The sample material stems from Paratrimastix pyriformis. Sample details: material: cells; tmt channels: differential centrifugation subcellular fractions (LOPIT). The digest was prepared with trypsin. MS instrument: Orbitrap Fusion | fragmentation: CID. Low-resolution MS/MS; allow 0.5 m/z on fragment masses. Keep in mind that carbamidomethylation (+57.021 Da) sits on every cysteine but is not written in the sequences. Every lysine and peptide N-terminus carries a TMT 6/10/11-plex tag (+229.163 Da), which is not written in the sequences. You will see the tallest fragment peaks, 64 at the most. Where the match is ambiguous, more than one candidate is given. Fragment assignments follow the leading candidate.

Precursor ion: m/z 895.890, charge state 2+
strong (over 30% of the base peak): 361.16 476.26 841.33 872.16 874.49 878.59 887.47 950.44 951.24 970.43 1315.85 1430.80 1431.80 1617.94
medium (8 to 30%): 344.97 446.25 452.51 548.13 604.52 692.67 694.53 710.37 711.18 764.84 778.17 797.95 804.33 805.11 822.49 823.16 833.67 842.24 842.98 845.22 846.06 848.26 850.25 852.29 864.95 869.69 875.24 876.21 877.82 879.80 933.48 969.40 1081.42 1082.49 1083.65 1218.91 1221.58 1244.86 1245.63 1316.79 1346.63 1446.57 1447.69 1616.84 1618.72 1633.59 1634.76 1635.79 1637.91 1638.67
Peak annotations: y3 361.16, y4 476.26, y10 950.44, b5 841.33, b12 1430.80, b7 969.40, b4 710.37, y8 822.49, y14 1446.57, y11 1081.42, b2 446.25, b14 1616.84, y8-H2O 804.33, y10-NH3 933.48
Proposed sequence: DTTYMGAGSSDDADR [99%]
Modifications: only the fixed ones; Molecular formula: C68[13C]4H112N19[15N]O31S; Theoretical neutral mass: 1789.7628 Da; Backbone bonds with an ion: 8 of 14; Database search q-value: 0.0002; From protein: Peptidase M8 (PAPYR_7161, A0ABQ8UJ98); Location: 68-82; Neutral mass: 1789.765 Da; Order taken from the database: T3-Y4, G6-A7, G8-D11, A13-D14